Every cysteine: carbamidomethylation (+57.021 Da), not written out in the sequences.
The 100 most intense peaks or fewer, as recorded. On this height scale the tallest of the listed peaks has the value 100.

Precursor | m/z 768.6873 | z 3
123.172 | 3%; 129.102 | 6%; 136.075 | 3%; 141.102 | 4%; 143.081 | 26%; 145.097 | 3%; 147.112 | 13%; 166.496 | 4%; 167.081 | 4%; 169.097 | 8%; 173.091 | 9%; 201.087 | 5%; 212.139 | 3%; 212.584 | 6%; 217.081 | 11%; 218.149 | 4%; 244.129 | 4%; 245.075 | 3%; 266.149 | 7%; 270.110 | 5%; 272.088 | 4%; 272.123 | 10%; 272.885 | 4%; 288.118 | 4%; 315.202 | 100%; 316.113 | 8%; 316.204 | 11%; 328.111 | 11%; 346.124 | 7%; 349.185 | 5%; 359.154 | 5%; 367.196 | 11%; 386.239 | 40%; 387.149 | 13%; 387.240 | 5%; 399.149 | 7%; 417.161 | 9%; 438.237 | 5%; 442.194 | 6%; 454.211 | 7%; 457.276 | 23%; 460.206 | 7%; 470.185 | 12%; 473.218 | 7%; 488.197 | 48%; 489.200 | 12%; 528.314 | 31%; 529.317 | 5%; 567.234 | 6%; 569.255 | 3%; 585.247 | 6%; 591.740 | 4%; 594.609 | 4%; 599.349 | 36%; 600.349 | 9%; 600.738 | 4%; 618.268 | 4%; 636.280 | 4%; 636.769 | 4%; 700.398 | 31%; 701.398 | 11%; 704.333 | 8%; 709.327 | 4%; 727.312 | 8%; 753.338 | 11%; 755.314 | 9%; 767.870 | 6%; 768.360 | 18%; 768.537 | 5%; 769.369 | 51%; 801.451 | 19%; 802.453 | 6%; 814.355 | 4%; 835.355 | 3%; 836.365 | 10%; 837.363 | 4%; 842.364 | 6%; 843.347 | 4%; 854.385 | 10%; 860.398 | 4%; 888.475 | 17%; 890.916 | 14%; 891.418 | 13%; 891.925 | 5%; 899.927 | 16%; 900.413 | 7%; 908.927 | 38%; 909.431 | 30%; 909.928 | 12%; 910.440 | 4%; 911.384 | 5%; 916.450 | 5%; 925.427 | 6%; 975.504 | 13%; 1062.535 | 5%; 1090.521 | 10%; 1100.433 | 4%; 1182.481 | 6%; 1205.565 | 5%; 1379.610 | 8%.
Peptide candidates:
  AAEDTPPATASSDS(fo)SSTTAAAAPAK: 55%
  AAEDTPPATAS(fo)SDSSSTTAAAAPAK: 15%
  AAEDTPPATASS(fo)DSSSTTAAAAPAK: 15%
Localization is not certain.
Peak annotations, assuming the first: 315.202 y3, 488.197 b5, 386.239 y4, 908.927 y20 2+, 599.349 y7, 700.398 y8, 528.314 y6, 909.431 y20 2+ iso1, 143.081 b2, 457.276 y5, 801.451 y9, 888.475 y10, 899.927 y20-H2O 2+, 975.504 y11, 147.112 y1, 387.149 b4, 909.928 y20 2+ iso2, 489.200 b5 iso1, 470.185 b5-H2O, 328.111 int(EDT-H2O), 367.196 int(TPPA), 701.398 y8 iso1, 217.081 int(DT), 753.338 b8, 316.204 y3 iso1, 272.123 b3, 854.385 b9, 173.091 int(AT), 600.349 y7 iso1, 417.161 int(AEDT), 316.113 int(AED), 1379.610 y15, 169.097 int(PA), 266.149 int(PPA), 346.124 int(EDT), 900.413 y20-NH3 2+, 567.234 b6-H2O, 129.102 y1-H2O, 925.427 b10, 585.247 b6, 802.453 y9 iso1, 387.240 y4 iso1, 1205.565 y13, 201.087 int(AE), 359.154 a4, 529.317 y6 iso1, 860.398 y19 2+, 141.102 int(PA-CO), 218.149 y2, 244.129 a3, 245.075 int(ED), 145.097 int(AT-CO)

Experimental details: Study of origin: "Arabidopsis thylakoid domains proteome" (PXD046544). Sample species: Arabidopsis thaliana. Recorded for this sample: strain: Col-0; genotype: wild type; material: thylakoid stroma lamellae fraction. Proteolytic enzyme: trypsin. Note that the data were acquired on Q Exactive with HCD fragmentation.